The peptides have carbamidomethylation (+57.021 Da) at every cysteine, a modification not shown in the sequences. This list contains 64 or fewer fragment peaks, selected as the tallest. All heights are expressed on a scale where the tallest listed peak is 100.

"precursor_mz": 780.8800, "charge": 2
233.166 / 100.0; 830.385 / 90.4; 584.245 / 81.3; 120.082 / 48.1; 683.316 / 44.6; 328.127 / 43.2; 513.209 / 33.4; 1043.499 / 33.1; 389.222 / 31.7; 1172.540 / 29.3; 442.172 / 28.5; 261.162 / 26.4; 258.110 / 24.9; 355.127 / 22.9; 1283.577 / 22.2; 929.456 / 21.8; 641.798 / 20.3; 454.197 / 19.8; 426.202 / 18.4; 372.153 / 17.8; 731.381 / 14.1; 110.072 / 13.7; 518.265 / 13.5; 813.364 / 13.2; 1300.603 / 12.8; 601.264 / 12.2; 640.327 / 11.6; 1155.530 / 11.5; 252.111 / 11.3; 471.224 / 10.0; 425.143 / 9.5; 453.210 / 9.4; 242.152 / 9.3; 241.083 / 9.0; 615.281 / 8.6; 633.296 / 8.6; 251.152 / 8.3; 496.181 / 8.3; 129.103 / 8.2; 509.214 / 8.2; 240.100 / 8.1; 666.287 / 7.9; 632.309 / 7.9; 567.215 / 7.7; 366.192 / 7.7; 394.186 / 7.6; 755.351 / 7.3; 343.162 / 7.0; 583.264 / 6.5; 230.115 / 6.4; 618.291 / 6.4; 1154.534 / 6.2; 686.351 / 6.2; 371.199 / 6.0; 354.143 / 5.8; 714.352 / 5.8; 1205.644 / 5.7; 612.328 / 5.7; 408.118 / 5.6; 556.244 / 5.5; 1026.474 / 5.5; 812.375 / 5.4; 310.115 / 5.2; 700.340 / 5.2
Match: FIQENVFVAANHN[+0.9840]G
Confidence: firm, 99%
Chemical formula: C70H101N19O22
Calculated monoisotopic mass: 1559.7369 Da
Precursor error: +5.5 ppm
Share of listed intensity explained: 80%
Protein's organism: Homo sapiens
Neutral mass: 1559.745 Da
Annotation: 110.072 = imm H | 120.082 = imm F | 230.115 = int. QE-CO | 233.166 = a2 | 240.100 = int. QE-H2O | 242.152 = int. IQ | 252.111 = int. NH | 258.110 = int. QE | 261.162 = b2 | 310.115 = y3-H2O | 328.127 = y3 | 343.162 = int. ENV | 354.143 = int. QEN-H2O | 372.153 = int. QEN | 389.222 = b3 | 394.186 = int. AANH | 425.143 = y4-NH3 | 442.172 = y4 | 471.224 = int. QENV | 496.181 = y5-NH3 | 513.209 = y5 | 518.265 = b4 | 567.215 = y6-NH3 | 584.245 = y6 | 615.281 = b5-NH3 | 632.309 = b5 | 641.798 = y12-H2O++ | 666.287 = y7-NH3 | 683.316 = y7 | 714.352 = b6-NH3 | 731.381 = b6 | 813.364 = y8-NH3 | 830.385 = y8 | 929.456 = y9 | 1026.474 = y10-NH3 | 1043.499 = y10 | 1154.534 = y11-H2O | 1172.540 = y11 | 1283.577 = y12-NH3 | 1300.603 = y12

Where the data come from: Source organism: Homo sapiens. Fragmented by HCD.